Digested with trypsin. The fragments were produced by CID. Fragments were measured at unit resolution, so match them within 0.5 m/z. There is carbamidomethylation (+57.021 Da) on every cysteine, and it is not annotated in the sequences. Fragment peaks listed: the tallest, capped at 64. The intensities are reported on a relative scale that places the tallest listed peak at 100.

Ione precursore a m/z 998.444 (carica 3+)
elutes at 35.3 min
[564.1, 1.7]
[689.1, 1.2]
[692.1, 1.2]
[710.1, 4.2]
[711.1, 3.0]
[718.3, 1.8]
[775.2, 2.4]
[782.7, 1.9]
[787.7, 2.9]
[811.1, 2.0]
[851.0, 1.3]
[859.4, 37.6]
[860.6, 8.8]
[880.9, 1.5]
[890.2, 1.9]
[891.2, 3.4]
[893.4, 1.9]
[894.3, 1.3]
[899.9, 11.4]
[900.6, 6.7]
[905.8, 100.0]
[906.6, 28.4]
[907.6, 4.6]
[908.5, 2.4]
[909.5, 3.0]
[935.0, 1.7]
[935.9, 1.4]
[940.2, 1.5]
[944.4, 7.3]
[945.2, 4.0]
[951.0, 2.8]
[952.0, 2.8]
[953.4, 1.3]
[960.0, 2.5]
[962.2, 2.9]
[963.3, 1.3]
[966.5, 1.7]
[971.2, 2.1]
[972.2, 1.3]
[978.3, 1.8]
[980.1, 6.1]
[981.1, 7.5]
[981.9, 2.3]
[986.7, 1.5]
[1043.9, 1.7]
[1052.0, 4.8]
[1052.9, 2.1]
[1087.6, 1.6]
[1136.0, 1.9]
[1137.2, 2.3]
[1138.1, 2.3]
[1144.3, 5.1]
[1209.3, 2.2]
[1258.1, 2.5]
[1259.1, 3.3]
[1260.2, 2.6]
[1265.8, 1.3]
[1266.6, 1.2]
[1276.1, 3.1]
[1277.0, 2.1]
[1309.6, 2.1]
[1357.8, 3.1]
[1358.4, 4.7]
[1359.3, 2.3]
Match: DYPSNENANTGLPANQGEEGEGGKPYER (prob. 0.99)
PTMs: none; Molecular formula: C124H185N37O50; Bond coverage: 7 of 27; Measured neutral mass: 2992.310 Da; Residues the ladder does not order: D1-Y2, S4-N5, E6-A8, N9-T10, G11-L12, A14-R28
Interpreted peaks: 811.1 [y15++], 859.4 [y16++], 899.9 [y26-H2O+++], 905.8 [y26+++], 944.4 [y18++], 1052.0 [y20++], 1209.3 [y23++], 1309.6 [y25++], 1358.4 [y26++]